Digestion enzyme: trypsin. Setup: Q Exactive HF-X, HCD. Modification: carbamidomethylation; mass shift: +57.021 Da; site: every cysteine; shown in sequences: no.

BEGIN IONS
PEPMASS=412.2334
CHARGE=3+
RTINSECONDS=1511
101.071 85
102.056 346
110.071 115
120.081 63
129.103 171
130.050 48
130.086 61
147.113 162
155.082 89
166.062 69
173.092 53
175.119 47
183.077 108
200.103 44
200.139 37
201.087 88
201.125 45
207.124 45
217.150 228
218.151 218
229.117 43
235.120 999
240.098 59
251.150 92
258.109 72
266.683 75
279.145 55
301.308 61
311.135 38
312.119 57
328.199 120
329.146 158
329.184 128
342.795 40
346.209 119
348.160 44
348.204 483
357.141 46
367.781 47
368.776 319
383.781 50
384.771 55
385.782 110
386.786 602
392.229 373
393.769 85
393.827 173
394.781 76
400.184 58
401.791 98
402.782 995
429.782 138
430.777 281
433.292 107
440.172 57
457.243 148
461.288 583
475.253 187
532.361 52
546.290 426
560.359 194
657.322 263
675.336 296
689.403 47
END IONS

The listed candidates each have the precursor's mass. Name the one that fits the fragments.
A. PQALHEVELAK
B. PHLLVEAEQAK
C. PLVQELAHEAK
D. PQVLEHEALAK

Result: B, PHLLVEAEQAK.

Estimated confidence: 99%
Ion assignments: Imm-Q 101.071; Imm-E 102.056; Imm-H 110.071; y1-H2O 129.103; y1-NH3 130.086; y1 147.113; int EA-CO 173.092; int EA-H2O 183.077; int QA 200.103; y2-H2O 200.139; int EA 201.087; y2-NH3 201.125; a2 207.124; y2 218.151; int VE 229.117; b2 235.120; int EQ-H2O 240.098; int HL 251.150; int EQ 258.109; int AEQ-H2O 311.135; y3-H2O 328.199; int AEQ 329.146; y3-NH3 329.184; y3 346.209; b3 348.204; int AEQA 400.184; a4 433.292; y4-H2O 457.243; b4 461.288; y4 475.253; a5 532.361; y5 546.290; b5 560.359; y6-H2O 657.322; y6 675.336; b6 689.403